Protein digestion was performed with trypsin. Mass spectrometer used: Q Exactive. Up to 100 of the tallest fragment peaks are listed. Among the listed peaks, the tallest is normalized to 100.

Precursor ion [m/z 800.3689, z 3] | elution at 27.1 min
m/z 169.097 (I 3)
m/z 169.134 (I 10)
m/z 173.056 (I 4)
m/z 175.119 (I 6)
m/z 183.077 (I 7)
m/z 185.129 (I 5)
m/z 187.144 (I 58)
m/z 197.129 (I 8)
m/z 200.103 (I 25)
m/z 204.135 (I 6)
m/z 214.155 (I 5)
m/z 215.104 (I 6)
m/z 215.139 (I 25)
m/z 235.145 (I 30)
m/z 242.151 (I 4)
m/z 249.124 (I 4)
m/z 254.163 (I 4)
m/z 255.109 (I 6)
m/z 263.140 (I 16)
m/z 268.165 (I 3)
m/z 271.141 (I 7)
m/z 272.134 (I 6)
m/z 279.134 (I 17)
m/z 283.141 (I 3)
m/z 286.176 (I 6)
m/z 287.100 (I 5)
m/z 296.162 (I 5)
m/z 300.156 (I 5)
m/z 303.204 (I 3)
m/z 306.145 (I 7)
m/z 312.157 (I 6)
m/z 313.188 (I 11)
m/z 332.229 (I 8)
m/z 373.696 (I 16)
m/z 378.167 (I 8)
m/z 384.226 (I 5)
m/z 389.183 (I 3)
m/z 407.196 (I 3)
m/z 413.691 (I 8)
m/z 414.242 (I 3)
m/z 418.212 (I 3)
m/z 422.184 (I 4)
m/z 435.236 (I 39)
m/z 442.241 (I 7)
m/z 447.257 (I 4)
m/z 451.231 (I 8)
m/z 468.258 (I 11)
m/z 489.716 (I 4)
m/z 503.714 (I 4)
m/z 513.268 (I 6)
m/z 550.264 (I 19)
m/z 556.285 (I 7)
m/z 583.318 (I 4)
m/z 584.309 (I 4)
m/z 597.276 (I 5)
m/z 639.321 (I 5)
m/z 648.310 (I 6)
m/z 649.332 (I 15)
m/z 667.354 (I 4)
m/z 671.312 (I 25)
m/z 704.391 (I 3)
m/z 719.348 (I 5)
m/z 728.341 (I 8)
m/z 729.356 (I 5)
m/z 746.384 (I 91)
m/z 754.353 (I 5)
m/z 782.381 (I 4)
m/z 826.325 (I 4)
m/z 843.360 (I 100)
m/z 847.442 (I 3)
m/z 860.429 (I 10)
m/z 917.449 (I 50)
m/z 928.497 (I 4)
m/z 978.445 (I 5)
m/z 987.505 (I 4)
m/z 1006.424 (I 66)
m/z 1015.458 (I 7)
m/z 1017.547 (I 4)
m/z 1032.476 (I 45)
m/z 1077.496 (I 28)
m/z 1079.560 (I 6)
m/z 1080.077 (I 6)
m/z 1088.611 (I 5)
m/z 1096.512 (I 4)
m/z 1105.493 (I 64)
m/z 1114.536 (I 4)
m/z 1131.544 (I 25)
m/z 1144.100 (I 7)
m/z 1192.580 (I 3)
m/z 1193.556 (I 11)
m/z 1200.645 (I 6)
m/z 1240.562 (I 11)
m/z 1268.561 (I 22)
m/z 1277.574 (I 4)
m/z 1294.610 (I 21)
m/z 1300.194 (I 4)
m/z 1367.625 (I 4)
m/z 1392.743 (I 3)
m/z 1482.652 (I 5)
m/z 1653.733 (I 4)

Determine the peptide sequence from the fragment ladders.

The neutral mass is 2398.085 Da for the 3+ precursor at m/z 800.3689.

y fragments, read from the C-terminus, starting with one water and one proton (19.018):
y2 279.134: +260.116 = a gap that may be L/I + M(+15.99), or P + Y (this step gives no order)
y3 435.236: +156.102 = R
y4 550.264: +115.028 = D
y5 649.332: +99.068 = V
y6 746.384: +97.052 = P
y7 860.429: +114.045 = N
y8 917.449: +57.020 = G
y9 1032.476: +115.027 = D
y10 1131.544: +99.068 = V
y11 1294.610: +163.066 = Y
From the last y ion up to MH+: 1104.48 = a gap of unknown composition

Start at 1.007 (a proton) and follow the b series from the N-terminus:
b2 272.134: +271.127 = a gap that may be D + R (this step gives no order)
b4 442.241: +170.107 = a gap that may be A + V, or G + L/I (this step gives no order)
b5 556.285: +114.044 = N
b6 671.312: +115.027 = D
b7 728.341: +57.029 = G
b8 843.360: +115.019 = D
b9 1006.424: +163.064 = Y
b10 1105.493: +99.069 = V
b11 1268.561: +163.068 = Y
b12 1367.625: +99.064 = V
b13 1482.652: +115.027 = D

Partial sequence: [271.127 Da][170.107 Da]NDGDYVYVDGNPVDR[260.116 Da].

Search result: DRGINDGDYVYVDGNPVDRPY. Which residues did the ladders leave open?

271.127 = DR (calculated 271.128)
170.107 = GI (calculated 170.106)
260.116 = PY (calculated 260.116)
Its calculated mass is 2398.083 Da, and the precursor gives 2398.085.

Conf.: 0.99
Explained peaks: 279.134 is y2, 435.236 is y3, 550.264 is y4, 649.332 is y5, 746.384 is y6, 373.696 is y6(2+), 860.429 is y7, 917.449 is y8, 1032.476 is y9, 1131.544 is y10, 1294.610 is y11, 272.134 is b2, 442.241 is b4, 556.285 is b5, 671.312 is b6, 728.341 is b7, 843.360 is b8, 422.184 is b8(2+), 1006.424 is b9, 503.714 is b9(2+), 1105.493 is b10, 1268.561 is b11, 1367.625 is b12, 1482.652 is b13, 418.212 is y3-NH3, 729.356 is y6-NH3, 1015.458 is y9-NH3, 1277.574 is y11-NH3, 255.109 is b2-NH3, 1077.496 is a10, 1240.562 is a11, 169.134 is int(PV-CO), 173.056 is int(DG), 197.129 is int(PV), 215.104 is int(VD), 235.145 is int(YV-CO), 254.163 is int(RP), 263.140 is int(YV), 287.100 is int(NDG), 312.157 is int(PVD), 378.167 is int(DYV), 468.258 is int(PVDR)